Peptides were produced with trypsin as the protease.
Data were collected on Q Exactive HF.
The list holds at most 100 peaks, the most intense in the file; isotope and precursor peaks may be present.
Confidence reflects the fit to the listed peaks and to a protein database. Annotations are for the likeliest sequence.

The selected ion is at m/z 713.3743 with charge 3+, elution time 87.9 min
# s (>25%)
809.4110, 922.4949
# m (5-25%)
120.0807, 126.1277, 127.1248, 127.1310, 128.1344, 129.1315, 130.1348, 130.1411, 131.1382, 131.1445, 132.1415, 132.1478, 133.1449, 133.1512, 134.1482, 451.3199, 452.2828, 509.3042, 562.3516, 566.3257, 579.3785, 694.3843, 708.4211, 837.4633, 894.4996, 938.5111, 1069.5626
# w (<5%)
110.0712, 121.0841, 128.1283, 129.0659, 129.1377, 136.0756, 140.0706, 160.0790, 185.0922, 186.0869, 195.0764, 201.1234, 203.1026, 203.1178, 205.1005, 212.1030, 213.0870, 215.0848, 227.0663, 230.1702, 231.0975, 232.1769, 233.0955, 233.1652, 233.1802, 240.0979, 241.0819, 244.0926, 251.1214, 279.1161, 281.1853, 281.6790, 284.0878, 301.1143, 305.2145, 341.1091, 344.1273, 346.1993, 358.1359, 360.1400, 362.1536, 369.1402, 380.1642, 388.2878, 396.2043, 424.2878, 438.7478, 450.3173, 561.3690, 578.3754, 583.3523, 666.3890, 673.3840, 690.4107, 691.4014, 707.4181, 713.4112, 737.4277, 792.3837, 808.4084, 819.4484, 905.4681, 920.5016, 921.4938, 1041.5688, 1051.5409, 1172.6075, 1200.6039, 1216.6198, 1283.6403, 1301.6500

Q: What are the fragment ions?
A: 451.3199 is y1, 579.3785 is y2, 708.4211 is y3, 837.4633 is y4, 938.5111 is y5, 1216.6198 is y7, 452.2828 is b1, 509.3042 is b2, 566.3257 is b3, 694.3843 is b4, 809.4110 is b5, 922.4949 is b6, 1069.5626 is b7, 1200.6039 is b8, 1301.6500 is b9, 561.3690 is y2-18, 562.3516 is y2-17, 281.6790 is y2-17(2+), 690.4107 is y3-18, 346.1993 is y3-17(2+), 819.4484 is y4-18, 920.5016 is y5-18, 792.3837 is b5-17, 905.4681 is b6-17, 1283.6403 is b9-18, 424.2878 is a1, 666.3890 is a4, 894.4996 is a6, 1041.5688 is a7, 1172.6075 is a8, 186.0869 is internal GQ, 203.1026 is internal TE-28, 205.1005 is internal MT-28, 213.0870 is internal TE-18, 215.0848 is internal MT-18, 231.0975 is internal TE, 233.0955 is internal MT, 244.0926 is internal QD, 251.1214 is internal FM-28, 279.1161 is internal FM, 301.1143 is internal GQD, 358.1359 is internal GGQD, 360.1400 is internal TEE, 362.1536 is internal FMT-18, 380.1642 is internal FMT, 120.0807 is immonium F, 305.2145 is tag ion, 126.1277 is reporter, 127.1248 is reporter, 127.1310 is reporter, 128.1283 is reporter, 128.1344 is reporter, 129.1315 is reporter, 129.1377 is reporter, 130.1348 is reporter, 130.1411 is reporter, 131.1382 is reporter, 131.1445 is reporter, 132.1415 is reporter, 132.1478 is reporter, 133.1449 is reporter, 133.1512 is reporter, 134.1482 is reporter, 121.0841 is immonium F isotope

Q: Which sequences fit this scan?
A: [+304.2071]-FGGQDIFMTEEQK[+304.2071]
ID confidence: 0.99